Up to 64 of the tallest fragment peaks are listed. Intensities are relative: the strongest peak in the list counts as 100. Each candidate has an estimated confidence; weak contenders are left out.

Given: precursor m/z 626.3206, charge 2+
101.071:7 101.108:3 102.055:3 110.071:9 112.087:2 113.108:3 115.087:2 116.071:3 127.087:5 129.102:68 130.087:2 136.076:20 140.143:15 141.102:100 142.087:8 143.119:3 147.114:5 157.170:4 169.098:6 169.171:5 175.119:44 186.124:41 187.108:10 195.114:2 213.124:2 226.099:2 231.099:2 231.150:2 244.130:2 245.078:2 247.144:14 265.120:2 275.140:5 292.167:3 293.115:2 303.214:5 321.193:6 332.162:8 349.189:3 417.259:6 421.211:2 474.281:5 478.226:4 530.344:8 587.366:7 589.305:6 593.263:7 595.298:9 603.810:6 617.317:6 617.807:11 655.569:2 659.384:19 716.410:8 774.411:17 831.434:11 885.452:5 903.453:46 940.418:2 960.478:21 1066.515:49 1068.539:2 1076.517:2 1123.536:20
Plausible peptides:
1. [Carbamidomethyl]-KYEDEINKR [tentative]
2. K[Carbamidomethyl]YEDEINKR [doubtful]
Assignments for the first candidate:
ion	m/z
immonium K	101.108
immonium E	102.055
immonium R-NH3	112.087
immonium Y	136.076
y_1	175.119
b_1	186.124
int ED	245.078
int YE-CO	265.120
int YE	293.115
y_2	303.214
a_2	321.193
b_2-NH3	332.162
b_2	349.189
y_3	417.259
b_3	478.226
y_4	530.344
b_4	593.263
precursor-H2O(2+)	617.317
precursor-NH3(2+)	617.807
y_5	659.384
y_6	774.411
y_7-H2O	885.452
y_7	903.453
y_8	1066.515

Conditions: Sample organism: Homo sapiens. Tape-stripped stratum corneum; RapiGest extraction with sonication and heating, TCEP reduction, iodoacetamide alkylation, trypsin digestion, Oasis HLB desalting; label-free LC-MS/MS on Q Exactive. Recorded for this sample: material: skin stratum corneum (tape strip); clinical group: normal skin. The digestion used trypsin. Instrument = Q Exactive; fragmentation = HCD.